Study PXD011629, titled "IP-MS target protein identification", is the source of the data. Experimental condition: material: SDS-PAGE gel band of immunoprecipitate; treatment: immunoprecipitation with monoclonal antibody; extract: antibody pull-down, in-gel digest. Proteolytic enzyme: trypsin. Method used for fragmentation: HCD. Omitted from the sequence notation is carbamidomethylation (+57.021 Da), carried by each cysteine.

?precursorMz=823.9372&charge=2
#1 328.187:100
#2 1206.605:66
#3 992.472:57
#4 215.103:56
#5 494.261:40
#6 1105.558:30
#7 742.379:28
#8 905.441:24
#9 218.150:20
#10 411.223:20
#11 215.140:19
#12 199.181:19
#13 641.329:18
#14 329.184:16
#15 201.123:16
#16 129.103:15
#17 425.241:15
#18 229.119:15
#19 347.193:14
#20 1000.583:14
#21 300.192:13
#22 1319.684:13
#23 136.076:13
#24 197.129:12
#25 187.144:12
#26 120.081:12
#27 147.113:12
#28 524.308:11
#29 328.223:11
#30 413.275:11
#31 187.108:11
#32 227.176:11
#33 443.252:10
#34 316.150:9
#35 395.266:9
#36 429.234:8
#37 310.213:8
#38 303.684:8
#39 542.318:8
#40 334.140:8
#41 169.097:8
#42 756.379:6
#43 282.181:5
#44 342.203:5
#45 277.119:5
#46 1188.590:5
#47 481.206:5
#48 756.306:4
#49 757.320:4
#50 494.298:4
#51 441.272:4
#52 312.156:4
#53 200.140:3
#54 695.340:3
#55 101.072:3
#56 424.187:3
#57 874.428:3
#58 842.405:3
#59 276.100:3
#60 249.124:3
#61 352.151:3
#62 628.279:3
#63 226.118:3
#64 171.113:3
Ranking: {"VDLITLSYTFFEAK": "99%"}
Elemental formula: C79H119N15O23
Monoisotopic mass: 1645.8603 Da
Explained intensity: 84%
Source protein: Cytochrome c oxidase assembly protein COX11, mitochondrial (COX11, Q9Y6N1)
Location: 252-265
Protein's organism: Homo sapiens
Measured neutral mass: 1645.860 Da
Order taken from the database: V1-D2
Annotation:
b3 328.187
y10 1206.605
y8 992.472
b2 215.103
y4 494.261
y9 1105.558
y6 742.379
y7 905.441
y2 218.150
internal IT 215.140
internal LI-CO 199.181
y5 641.329
y3-H2O 329.184
y2-NH3 201.123
y1-H2O 129.103
internal DL 229.119
y3 347.193
a3 300.192
y11 1319.684
Imm-Y 136.076
internal IT-H2O 197.129
internal IT-CO 187.144
Imm-F 120.081
y1 147.113
b5-H2O 524.308
internal LIT 328.223
a4 413.275
a2 187.108
internal LI 227.176
internal DLIT 443.252
internal LIT-H2O 310.213
b5 542.318
internal SYT-H2O 334.140
internal DLI 342.203
internal FE 277.119
y10-H2O 1188.590
b4 441.272
y2-H2O 200.140
internal FFE 424.187
internal TF 249.124
internal SYT 352.151